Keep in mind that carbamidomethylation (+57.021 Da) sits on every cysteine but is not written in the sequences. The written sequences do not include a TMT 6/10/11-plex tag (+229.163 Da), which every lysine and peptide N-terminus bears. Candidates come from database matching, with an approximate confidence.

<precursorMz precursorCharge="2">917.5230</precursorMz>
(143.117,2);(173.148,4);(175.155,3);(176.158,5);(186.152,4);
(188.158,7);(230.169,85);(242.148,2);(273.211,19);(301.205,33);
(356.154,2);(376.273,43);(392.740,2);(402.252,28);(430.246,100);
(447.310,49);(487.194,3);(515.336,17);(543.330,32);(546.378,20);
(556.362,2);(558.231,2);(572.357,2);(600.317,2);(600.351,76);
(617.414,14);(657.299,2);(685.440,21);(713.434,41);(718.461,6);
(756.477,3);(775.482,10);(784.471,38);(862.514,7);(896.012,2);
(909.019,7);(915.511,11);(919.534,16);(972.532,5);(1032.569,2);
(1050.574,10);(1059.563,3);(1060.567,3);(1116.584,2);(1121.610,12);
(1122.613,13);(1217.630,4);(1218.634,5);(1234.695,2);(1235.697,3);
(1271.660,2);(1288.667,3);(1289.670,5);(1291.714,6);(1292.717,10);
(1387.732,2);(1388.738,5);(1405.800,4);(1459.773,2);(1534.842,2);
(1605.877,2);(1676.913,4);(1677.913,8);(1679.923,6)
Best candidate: AEIGIAMGSGTAVAK
Confidence: 99%
Modified residues: only the fixed ones; Formula: C74[13C]8H142N18[15N]2O24S; Monoisotopic mass: 1833.0436 Da; Precursor error: -6.6 ppm; Share of listed intensity explained: 88%; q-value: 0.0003; Precursor neutral mass: 1833.031 Da
Explained peaks: 430.246 -> b_2, 230.169 -> tag ion, 600.351 -> b_4, 447.310 -> y_2, 376.273 -> y_1, 713.434 -> b_5, 784.471 -> b_6, 301.205 -> b_1, 543.330 -> b_3, 402.252 -> a_2, 685.440 -> a_5, 546.378 -> y_3, 273.211 -> a_1, 515.336 -> a_3, 919.534 -> y_8, 617.414 -> y_4, 1122.613 -> y_10 M+1, 1121.610 -> y_10, 915.511 -> b_7, 775.482 -> y_6, 1050.574 -> y_9, 862.514 -> y_7, 1291.714 -> y_12, 718.461 -> y_5, 972.532 -> b_8, 1218.634 -> b_11 M+1, 1217.630 -> b_11, 1060.567 -> b_9 M+1, 1059.563 -> b_9, 1288.667 -> b_12, 756.477 -> a_6, 1116.584 -> b_10, 242.148 -> int GIA, 1387.732 -> b_13, 1032.569 -> y_9-18, 572.357 -> a_4, 1234.695 -> y_11

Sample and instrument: They suggest casein labelled with tandem mass tags (TMT) and measured in four runs, possibly as a method or standard test. The digesting enzyme was trypsin. Fragmentation by HCD.